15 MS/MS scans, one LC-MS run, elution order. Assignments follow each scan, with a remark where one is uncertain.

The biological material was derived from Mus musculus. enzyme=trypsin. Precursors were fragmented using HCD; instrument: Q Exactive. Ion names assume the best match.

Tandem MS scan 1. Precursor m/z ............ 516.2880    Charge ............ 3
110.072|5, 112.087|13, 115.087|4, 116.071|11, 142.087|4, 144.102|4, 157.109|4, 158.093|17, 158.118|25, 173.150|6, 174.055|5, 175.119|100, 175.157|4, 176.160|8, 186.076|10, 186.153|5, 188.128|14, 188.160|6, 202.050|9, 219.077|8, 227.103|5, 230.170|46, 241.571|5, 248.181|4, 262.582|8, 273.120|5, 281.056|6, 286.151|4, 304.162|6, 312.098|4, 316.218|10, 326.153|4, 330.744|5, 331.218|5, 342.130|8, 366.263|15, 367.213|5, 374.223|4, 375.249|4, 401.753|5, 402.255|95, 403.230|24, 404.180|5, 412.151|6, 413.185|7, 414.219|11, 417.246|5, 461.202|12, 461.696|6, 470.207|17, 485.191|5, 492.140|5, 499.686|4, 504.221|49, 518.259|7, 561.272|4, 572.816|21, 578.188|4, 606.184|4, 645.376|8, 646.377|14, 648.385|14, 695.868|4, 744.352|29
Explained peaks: imm. R-NH3 112.087, y1-H2O+ 157.109, y1-NH3+ 158.093, y1+ 175.119, cleaved tag 230.170, y2-NH3+ 273.120, b1+ 331.218, internal-DPE 342.130, b3++ 402.255, y3+ 403.230, y4+ 518.259, b6++ 572.816, y6+ 744.352
Candidate: [+229.1629]-TK[+229.1629]DPEDLDR
Confidence in the match: 0.95
Runners-up: none in contention

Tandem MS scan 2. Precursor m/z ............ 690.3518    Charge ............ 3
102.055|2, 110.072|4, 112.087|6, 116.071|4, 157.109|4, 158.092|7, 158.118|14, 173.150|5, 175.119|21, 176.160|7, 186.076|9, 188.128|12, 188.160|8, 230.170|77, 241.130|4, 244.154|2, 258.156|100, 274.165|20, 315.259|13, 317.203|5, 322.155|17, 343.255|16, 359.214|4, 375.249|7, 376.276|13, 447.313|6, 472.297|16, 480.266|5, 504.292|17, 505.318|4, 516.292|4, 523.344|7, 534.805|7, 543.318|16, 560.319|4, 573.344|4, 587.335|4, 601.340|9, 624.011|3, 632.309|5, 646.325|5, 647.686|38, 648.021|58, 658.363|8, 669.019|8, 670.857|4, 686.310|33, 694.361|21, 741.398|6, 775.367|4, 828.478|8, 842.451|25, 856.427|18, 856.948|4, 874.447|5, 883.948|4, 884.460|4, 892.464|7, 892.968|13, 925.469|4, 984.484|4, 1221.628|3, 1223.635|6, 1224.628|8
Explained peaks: imm. E 102.055, imm. R-NH3 112.087, y1-H2O+ 157.109, y1-NH3+ 158.092, y1+ 175.119, cleaved tag 230.170, y2-CH4SO+ 258.156, a1+ 315.259, y2+ 322.155, b1+ 343.255, b2+ 472.297, a3+ 573.344, b3+ 601.340, b4+ 658.363, prec-CH4SO+++ 669.019, b5-CH4SO+ 741.398, b6-CH4SO+ 856.427, b11++ 874.447, b7-CH4SO+ 984.484
Candidate: [+229.1629]-IEEGM[+15.9949]DQINK[+229.1629]DM[+15.9949]R
Confidence in the match: 0.90
Runners-up: none in contention

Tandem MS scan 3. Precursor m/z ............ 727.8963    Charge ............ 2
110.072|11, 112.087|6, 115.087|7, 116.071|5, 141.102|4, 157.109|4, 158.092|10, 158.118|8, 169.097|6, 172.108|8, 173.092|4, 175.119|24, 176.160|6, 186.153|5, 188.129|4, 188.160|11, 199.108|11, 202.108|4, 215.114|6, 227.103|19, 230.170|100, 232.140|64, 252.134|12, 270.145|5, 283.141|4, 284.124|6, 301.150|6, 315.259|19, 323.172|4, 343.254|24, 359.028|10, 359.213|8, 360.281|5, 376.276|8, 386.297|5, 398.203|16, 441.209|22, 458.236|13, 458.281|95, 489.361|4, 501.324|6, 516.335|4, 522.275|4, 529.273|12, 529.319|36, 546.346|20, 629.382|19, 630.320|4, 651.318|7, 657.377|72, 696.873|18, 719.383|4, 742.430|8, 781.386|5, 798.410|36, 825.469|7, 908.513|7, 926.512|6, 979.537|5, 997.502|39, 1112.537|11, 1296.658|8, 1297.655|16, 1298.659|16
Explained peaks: imm. R-NH3 112.087, internal-PA-CO 141.102, y1-H2O+ 157.109, y1-NH3+ 158.092, internal-PA 169.097, internal-AT 173.092, y1+ 175.119, internal-PE-CO 199.108, y2-NH3+ 215.114, internal-PE 227.103, cleaved tag 230.170, y2+ 232.140, internal-PAT-H2O 252.134, internal-PAT 270.145, internal-PEG 284.124, a1+ 315.259, b1+ 343.254, internal-QPAT 398.203, y4-NH3+ 441.209, y4+ 458.236, b2+ 458.281, a3+ 501.324, y5+ 529.273, b3+ 529.319, a4+ 629.382, y6+ 630.320, b4+ 657.377, prec-NH3++ 719.383, y8-NH3+ 781.386, y8+ 798.410, b6+ 825.469, b7+ 926.512, b8-H2O+ 979.537, y10+ 997.502, y11+ 1112.537
Candidate: [+229.1629]-LDAQPATAPEGR
Confidence in the match: 0.99
Runners-up: none in contention

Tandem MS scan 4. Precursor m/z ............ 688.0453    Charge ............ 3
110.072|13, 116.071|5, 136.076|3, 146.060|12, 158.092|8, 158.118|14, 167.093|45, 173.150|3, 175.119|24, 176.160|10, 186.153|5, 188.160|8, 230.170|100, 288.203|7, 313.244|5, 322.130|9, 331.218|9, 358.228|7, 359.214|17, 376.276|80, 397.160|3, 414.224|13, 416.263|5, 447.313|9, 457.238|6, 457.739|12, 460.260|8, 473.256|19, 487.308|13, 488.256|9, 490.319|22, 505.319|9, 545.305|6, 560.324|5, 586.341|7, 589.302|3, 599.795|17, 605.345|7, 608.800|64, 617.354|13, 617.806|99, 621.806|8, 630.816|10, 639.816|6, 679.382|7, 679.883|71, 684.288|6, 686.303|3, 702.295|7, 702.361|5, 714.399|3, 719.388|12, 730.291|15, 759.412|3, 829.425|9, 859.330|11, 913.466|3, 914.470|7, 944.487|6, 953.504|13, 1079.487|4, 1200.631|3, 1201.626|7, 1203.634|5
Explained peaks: y1-NH3+ 158.092, y1+ 175.119, cleaved tag 230.170, y2+ 288.203, b1+ 358.228, y3+ 416.263, b2+ 473.256, y4+ 545.305, b3+ 586.341, y8++ 617.354, b4+ 714.399, b9++ 759.412, b5+ 829.425
Candidate: [+229.1629]-QDLQDK[+229.1629]TTEEQLR
Confidence in the match: 0.90
Runners-up: none in contention

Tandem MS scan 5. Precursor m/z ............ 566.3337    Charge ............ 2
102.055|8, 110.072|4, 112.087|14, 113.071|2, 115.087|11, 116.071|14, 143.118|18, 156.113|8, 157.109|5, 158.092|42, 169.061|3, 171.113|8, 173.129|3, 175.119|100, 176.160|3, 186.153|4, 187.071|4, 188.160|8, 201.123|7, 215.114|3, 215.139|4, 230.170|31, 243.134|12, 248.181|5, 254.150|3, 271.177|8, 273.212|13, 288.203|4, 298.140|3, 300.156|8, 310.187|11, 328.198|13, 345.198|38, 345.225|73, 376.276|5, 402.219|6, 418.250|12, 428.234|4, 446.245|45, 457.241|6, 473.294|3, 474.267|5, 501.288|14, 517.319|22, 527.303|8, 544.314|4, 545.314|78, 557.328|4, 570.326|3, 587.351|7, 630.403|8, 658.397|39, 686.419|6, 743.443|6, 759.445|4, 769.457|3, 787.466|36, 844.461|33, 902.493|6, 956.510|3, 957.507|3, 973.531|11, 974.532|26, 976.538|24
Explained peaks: imm. E 102.055, imm. R-NH3 112.087, internal-GL-CO 143.118, y1-H2O+ 157.109, y1-NH3+ 158.092, internal-EG-H2O 169.061, internal-GL 171.113, internal-TV-CO 173.129, y1+ 175.119, internal-EG 187.071, internal-TV 201.123, internal-IE-CO 215.139, cleaved tag 230.170, internal-IE 243.134, y2-NH3+ 271.177, y2+ 288.203, internal-IEG 300.156, y3-NH3+ 328.198, b1+ 345.198, y3+ 345.225, a2+ 418.250, b2-H2O+ 428.234, b2+ 446.245, y4-NH3+ 457.241, y4+ 474.267, a3+ 517.319, b3-H2O+ 527.303, b3+ 545.314, prec-H2O++ 557.328, y5-NH3+ 570.326, y5+ 587.351, a4+ 630.403, b4+ 658.397, y6+ 686.419, y7-H2O+ 769.457, y7+ 787.466, b6+ 844.461
Candidate: [+229.1629]-DTVIEGLR
Confidence in the match: 0.99
Runners-up: none in contention

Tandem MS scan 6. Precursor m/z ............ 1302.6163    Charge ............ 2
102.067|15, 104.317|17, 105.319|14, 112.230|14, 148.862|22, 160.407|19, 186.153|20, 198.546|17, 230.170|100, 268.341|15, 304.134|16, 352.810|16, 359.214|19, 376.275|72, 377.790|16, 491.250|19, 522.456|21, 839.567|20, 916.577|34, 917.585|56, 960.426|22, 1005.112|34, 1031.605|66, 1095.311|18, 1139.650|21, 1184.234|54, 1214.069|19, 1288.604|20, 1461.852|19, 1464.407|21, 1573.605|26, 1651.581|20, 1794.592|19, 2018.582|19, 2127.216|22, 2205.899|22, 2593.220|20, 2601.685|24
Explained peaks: no ion series assigned
Candidate: no peptide assigned

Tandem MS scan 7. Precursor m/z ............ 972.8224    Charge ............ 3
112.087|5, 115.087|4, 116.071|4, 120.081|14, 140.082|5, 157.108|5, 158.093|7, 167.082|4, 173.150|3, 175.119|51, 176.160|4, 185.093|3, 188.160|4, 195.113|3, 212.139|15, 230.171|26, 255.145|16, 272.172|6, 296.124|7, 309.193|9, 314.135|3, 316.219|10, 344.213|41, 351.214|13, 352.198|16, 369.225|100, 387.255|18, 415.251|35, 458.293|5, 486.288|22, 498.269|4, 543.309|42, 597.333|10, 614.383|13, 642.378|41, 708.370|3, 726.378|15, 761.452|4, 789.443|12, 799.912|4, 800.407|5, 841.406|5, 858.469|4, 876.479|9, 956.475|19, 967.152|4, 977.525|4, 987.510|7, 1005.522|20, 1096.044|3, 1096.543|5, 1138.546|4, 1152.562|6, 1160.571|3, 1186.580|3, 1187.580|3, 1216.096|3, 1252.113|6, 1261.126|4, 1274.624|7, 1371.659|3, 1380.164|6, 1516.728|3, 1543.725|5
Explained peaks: imm. R-NH3 112.087, imm. F 120.081, y1-H2O+ 157.108, y1-NH3+ 158.093, internal-PS-H2O 167.082, y1+ 175.119, internal-PS 185.093, internal-PP 195.113, cleaved tag 230.171, y2-NH3+ 255.145, y2+ 272.172, internal-SEP-H2O 296.124, internal-SEP 314.135, a1+ 316.219, b1+ 344.213, y3-H2O+ 351.214, y3-NH3+ 352.198, y3+ 369.225, a2+ 387.255, b2+ 415.251, a3+ 458.293, b3+ 486.288, y4+ 498.269, b4+ 543.309, y5+ 597.333, a5+ 614.383, b5+ 642.378, y6-H2O+ 708.370, y6+ 726.378, a6+ 761.452, b6+ 789.443, y15++ 799.912, y15++ isotope 800.407, y7+ 841.406, b7-H2O+ 858.469, b7+ 876.479, y18++ 956.475, prec-NH3+++ 967.152, a8+ 977.525, b8-H2O+ 987.510, b8+ 1005.522, b20++ 1096.044, b20++ isotope 1096.543, y10-NH3+ 1152.562, b21++ 1160.571, y22++ 1187.580, y23++ 1216.096, b23++ 1274.624
Candidate: [+229.1629]-NAAGVFSEPSESTGAITARDEVEPPR
Confidence in the match: 0.99
Runners-up: none in contention

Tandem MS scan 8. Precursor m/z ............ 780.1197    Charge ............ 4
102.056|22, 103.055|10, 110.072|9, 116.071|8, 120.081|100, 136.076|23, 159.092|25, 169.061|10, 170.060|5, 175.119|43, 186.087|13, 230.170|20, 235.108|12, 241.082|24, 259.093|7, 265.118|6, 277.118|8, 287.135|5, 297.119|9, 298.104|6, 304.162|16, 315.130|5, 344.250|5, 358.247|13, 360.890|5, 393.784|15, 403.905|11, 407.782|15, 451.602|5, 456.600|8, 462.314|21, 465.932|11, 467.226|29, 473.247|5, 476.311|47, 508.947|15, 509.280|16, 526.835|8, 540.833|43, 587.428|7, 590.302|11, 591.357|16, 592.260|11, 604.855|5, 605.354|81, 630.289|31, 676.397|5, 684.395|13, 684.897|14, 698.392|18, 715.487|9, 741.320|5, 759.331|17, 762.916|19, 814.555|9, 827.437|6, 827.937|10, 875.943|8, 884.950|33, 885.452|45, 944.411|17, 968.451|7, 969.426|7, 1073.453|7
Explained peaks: imm. E 102.056, imm. H 110.072, imm. F 120.081, imm. Y 136.076, imm. W 159.092, y1+ 175.119, internal-GQ 186.087, cleaved tag 230.170, internal-EE-H2O 241.082, internal-EE 259.093, internal-FE 277.118, y2-NH3+ 287.135, internal-EGQ-H2O 297.119, y2+ 304.162, internal-EGQ 315.130, b2++ 358.247, b5+++ 360.890, b6+++ 403.905, b3++ 407.782, b7+++ 465.932, y3+ 467.226, b4++ 476.311, b8+++ 508.947, b8+++ isotope 509.280, b5++ 540.833, b1+ 587.428, b10+++ 590.302, b6++ 605.354, y4+ 630.289, b7++ 698.392, b2+ 715.487, y5-H2O+ 741.320, y5+ 759.331, b8++ 762.916, b3+ 814.555, b9++ 827.437, b9++ isotope 827.937, b10-H2O++ 875.943, b10++ 884.950, b10++ isotope 885.452, y7+ 944.411, y8+ 1073.453
Candidate: [+229.1629]-K[+229.1629]QVHEEWEEDFEEGQEYYER
Confidence in the match: 0.99
Runners-up: none in contention

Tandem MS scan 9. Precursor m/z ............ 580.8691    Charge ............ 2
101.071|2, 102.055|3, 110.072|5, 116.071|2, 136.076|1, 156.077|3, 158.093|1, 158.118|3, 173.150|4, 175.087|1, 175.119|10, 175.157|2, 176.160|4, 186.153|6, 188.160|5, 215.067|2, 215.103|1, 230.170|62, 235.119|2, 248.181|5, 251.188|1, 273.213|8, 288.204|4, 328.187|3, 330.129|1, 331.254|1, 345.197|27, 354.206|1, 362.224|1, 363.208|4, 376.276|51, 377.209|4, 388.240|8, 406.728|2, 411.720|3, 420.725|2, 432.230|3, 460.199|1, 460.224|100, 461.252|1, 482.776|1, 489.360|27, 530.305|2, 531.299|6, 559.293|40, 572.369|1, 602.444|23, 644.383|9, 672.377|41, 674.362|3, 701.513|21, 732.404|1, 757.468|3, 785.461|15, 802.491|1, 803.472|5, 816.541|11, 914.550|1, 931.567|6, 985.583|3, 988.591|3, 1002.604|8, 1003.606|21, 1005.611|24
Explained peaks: cleaved tag 230.170, y1+ 376.276, y2+ 489.360, b5+ 559.293, y3+ 602.444, a6+ 644.383, b6+ 672.377, a7+ 757.468, b7+ 785.461, y7-NH3+ 1002.604
Candidate: [+42.0106]-VVFNGLLK[+229.1629]
Confidence in the match: 0.65
Runners-up: none in contention

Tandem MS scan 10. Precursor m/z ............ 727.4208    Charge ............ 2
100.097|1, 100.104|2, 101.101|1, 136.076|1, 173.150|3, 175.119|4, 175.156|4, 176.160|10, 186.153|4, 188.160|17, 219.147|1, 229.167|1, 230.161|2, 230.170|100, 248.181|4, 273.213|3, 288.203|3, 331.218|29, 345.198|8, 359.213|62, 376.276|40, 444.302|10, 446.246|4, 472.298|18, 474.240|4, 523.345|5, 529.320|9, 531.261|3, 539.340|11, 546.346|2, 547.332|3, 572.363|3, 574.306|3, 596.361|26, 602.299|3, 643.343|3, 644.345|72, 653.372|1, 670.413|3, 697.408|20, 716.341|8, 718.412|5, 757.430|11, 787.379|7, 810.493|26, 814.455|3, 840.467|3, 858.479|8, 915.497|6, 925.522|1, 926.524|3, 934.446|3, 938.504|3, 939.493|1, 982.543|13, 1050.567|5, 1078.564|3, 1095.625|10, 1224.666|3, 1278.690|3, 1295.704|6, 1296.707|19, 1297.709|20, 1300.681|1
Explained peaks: imm. Y 136.076, cleaved tag 230.170, a1+ 331.218, b1+ 359.213, y1+ 376.276, a2+ 444.302, b2+ 472.298, b3+ 529.320, y2+ 539.340, y3+ 596.361, b4+ 644.345, y4+ 697.408, prec-H2O++ 718.412, b5+ 757.430, y5+ 810.493, b6-H2O+ 840.467, b6+ 858.479, b7+ 915.497, y6+ 925.522, y7+ 982.543, a8+ 1050.567, b8+ 1078.564, y8+ 1095.625
Candidate: [+229.1629]-ELGDLTGYK[+229.1629]
Confidence in the match: 0.99
Runners-up: none in contention

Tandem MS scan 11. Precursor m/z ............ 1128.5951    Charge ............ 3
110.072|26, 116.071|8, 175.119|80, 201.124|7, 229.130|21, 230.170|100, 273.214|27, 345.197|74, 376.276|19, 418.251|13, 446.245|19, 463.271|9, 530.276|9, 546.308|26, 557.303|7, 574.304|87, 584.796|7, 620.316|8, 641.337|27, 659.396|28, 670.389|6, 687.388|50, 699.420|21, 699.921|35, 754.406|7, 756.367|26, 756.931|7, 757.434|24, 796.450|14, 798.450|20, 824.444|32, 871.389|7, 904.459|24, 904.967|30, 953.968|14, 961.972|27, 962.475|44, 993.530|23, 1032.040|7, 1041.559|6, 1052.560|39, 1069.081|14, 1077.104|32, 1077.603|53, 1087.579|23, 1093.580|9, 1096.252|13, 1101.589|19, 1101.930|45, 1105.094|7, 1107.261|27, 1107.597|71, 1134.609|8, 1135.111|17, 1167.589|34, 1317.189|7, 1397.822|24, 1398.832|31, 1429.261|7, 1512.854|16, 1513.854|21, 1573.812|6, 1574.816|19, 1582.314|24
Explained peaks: imm. H 110.072, y1+ 175.119, cleaved tag 230.170, b1+ 345.197, a2+ 418.251, b2+ 446.245, a3+ 546.308, y5-CH4SO+ 557.303, b3+ 574.304, a4+ 659.396, y6-CH4SO+ 670.389, b4+ 687.388, b11++ 754.406, a5+ 796.450, y7-CH4SO+ 798.450, b5+ 824.444, b14++ 904.459, b14++ isotope 904.967, b15++ 961.972, b15++ isotope 962.475, b7+ 1052.560, prec-CH4SO+++ 1107.261, prec-CH4SO+++ isotope 1107.597, b8+ 1167.589, b19-NH3++ 1317.189, y11-CH4SO+ 1512.854, y11-CH4SO+ isotope 1513.854
Candidate: [+229.1629]-DTQLHLDDALRGQDDLK[+229.1629]EQLAM[+15.9949]VER
Confidence in the match: 0.90
Runners-up: none in contention

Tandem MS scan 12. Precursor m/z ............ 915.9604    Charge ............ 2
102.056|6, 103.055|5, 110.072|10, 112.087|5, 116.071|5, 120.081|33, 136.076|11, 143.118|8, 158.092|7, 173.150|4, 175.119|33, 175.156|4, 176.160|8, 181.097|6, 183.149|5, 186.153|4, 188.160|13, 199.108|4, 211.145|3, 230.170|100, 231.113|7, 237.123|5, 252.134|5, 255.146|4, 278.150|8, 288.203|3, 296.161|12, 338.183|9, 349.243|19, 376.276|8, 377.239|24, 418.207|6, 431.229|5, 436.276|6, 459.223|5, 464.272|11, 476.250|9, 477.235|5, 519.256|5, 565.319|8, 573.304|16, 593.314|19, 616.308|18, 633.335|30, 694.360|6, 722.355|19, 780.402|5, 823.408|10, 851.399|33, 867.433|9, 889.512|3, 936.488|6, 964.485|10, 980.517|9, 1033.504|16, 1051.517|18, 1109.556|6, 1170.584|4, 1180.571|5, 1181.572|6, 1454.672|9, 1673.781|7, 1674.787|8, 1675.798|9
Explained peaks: imm. E 102.056, imm. R-NH3 112.087, imm. F 120.081, imm. Y 136.076, y1-NH3+ 158.092, y1+ 175.119, internal-PT-H2O 181.097, internal-PT 199.108, cleaved tag 230.170, internal-PPT-H2O 278.150, internal-PPT 296.161, y2+ 338.183, a1+ 349.243, b1+ 377.239, a2+ 436.276, internal-PPTY 459.223, b2+ 464.272, internal-EISF 477.235, y4-NH3+ 519.256, a3+ 565.319, b3+ 593.314, y5-NH3+ 616.308, y5+ 633.335, a4+ 694.360, b4+ 722.355, y6+ 780.402, a5+ 823.408, b5+ 851.399, y7+ 867.433, a6+ 936.488, b6+ 964.485, y8+ 980.517, b7-H2O+ 1033.504, b7+ 1051.517, y9+ 1109.556, b8-H2O+ 1180.571, b8-H2O+ isotope 1181.572, y12+ 1454.672
Candidate: [+229.1629]-FSEEEISFPPTYR
Confidence in the match: 0.99
Runners-up: none in contention

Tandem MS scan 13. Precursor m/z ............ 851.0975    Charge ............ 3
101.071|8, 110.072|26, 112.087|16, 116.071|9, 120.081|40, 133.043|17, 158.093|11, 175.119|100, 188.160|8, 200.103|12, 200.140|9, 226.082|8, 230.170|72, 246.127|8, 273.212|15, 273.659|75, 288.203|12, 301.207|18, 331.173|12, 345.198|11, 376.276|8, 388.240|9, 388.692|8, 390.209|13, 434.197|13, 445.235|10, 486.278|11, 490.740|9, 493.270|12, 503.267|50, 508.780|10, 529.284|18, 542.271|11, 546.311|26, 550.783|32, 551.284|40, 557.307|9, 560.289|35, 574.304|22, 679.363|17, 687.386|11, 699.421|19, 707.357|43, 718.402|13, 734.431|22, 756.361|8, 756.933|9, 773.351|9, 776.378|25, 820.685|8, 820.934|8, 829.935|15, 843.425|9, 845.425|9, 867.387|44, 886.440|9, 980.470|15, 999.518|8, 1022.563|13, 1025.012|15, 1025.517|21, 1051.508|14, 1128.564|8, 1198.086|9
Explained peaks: imm. Q 101.071, imm. R-NH3 112.087, imm. F 120.081, imm. C(cam) 133.043, y1-NH3+ 158.093, y1+ 175.119, internal-AQ 200.103, cleaved tag 230.170, a1+ 273.212, y4++ 273.659, b1+ 301.207, y5++ 331.173, b2+ 388.240, b3+ 503.267, y8++ 508.780, y4-NH3+ 529.284, y4+ 546.311, b4+ 560.289, a5+ 679.363, b5+ 707.357, y6-NH3+ 773.351, prec-NH3+++ 845.425, b6+ 867.387, y7-NH3+ 886.440, b7+ 980.470, y8-NH3+ 999.518, y17++ 1025.012, y17++ isotope 1025.517, b8+ 1051.508, y9-NH3+ 1128.564
Candidate: [+229.1629]-ASDGFC[+57.0215]IAQNIELIEDSQRR
Confidence in the match: 0.99
Runners-up: none in contention

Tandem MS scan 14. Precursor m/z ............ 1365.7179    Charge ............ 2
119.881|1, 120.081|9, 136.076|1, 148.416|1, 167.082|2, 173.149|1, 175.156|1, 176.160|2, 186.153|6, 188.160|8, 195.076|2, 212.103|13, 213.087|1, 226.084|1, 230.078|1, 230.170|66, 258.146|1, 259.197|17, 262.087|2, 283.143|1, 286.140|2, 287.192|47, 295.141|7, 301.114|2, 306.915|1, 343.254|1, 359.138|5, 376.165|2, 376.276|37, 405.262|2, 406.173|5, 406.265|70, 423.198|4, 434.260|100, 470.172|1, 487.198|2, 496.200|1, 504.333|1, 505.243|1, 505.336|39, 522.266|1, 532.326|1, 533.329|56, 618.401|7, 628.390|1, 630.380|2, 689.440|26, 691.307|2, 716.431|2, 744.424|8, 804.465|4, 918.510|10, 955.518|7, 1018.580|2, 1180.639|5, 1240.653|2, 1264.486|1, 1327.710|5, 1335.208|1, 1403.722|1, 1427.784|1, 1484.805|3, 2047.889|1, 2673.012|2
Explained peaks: imm. F 120.081, imm. Y 136.076, internal-PN 212.103, internal-ND 230.078, cleaved tag 230.170, a1+ 259.197, internal-NM[+15.9949] 262.087, internal-VEG 286.140, b1+ 287.192, internal-NDA 301.114, internal-PNM[+15.9949] 359.138, y1+ 376.276, a2+ 406.265, b2+ 434.260, internal-PNM[+15.9949]Q 487.198, a3+ 505.336, b3+ 533.329, y3+ 618.401, b4+ 630.380, y4+ 689.440, a5+ 716.431, b5+ 744.424, y5+ 804.465, y6+ 918.510, b7-CH4SO+ 955.518, y8+ 1180.639, b10-CH4SO+ 1240.653, y9+ 1327.710, b11+ 1403.722
Candidate: [+229.1629]-GFVPNM[+15.9949]QVEGVFYVNDALEK[+229.1629]
Confidence in the match: 0.99
Runners-up: none in contention

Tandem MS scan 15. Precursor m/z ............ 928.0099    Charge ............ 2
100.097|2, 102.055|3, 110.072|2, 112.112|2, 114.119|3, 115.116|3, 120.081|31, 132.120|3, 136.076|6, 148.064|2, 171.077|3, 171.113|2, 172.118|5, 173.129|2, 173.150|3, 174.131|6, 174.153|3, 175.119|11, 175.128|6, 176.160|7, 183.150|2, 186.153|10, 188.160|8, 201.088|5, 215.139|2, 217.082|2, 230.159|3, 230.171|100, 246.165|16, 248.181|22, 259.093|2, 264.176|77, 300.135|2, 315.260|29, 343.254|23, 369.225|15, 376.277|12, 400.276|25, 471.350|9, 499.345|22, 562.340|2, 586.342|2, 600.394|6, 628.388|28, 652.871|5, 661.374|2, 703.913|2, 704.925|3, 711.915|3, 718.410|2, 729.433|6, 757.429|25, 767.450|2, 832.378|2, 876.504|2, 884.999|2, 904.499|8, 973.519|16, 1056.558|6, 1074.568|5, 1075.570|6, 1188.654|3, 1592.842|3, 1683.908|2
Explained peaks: no ion series assigned
Candidate: unassigned